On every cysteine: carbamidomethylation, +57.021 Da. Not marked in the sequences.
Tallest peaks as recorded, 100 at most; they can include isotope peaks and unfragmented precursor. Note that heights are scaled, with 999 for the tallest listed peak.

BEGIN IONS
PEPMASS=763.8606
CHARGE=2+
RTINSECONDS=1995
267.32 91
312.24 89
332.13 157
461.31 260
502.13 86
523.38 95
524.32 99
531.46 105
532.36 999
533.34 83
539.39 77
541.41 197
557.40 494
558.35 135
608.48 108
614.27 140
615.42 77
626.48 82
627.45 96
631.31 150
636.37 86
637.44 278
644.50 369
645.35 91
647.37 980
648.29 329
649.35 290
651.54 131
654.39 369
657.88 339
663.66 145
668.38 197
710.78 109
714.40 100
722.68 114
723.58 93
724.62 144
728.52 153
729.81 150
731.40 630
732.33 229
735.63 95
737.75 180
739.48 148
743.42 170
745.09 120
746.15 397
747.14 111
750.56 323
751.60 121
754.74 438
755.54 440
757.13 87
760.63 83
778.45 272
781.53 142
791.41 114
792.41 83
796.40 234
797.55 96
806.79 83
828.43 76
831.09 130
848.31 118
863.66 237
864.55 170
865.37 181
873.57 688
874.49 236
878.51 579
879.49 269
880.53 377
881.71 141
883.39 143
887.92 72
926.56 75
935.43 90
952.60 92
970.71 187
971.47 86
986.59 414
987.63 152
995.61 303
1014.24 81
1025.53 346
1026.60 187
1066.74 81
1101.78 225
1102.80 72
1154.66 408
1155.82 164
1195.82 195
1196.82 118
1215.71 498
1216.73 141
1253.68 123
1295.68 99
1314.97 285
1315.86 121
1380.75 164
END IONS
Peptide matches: {"N[Deamidated]GTVEFFSSPIDGR": 0.95}
Modified residues: deamidation on N1; Precursor mass error: +1.2 ppm; Order taken from the database: N1-T3, P10-D12, G13-R14
Ions assigned: 557.40 y5, 644.50 y6, 731.40 y7, 878.51 y8, 1025.53 y9, 1154.66 y10, 1253.68 y11, 502.13 b5, 649.35 b6, 796.40 b7, 883.39 b8, 1295.68 b12, 539.39 y5-H2O, 714.40 y7-NH3, 631.31 b6-H2O, 778.45 b7-H2O, 865.37 b8-H2O, 627.45 y11 2+ or y6-NH3, 754.74 parent-H2O 2+, 558.35 y5 13C, 645.35 y6 13C, 732.33 y7 13C, 797.55 b7 13C, 879.49 y8 13C, 1026.60 y9 13C, 1155.82 y10 13C

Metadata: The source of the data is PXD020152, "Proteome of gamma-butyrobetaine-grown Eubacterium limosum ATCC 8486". Source species: Eubacterium limosum. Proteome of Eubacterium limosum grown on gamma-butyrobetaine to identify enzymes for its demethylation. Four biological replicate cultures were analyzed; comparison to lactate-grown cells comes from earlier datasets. Experimental condition: strain: ATCC 8486; genome: CP019962.1; material: cells; treatment: gamma-butyrobetaine as growth substrate; dose: 50 mM; medium: defined anaerobic low salt medium. Protein cleavage by trypsin. Analysis was carried out on Orbitrap Fusion. Fragment masses are of low resolution, good to about 0.5 m/z.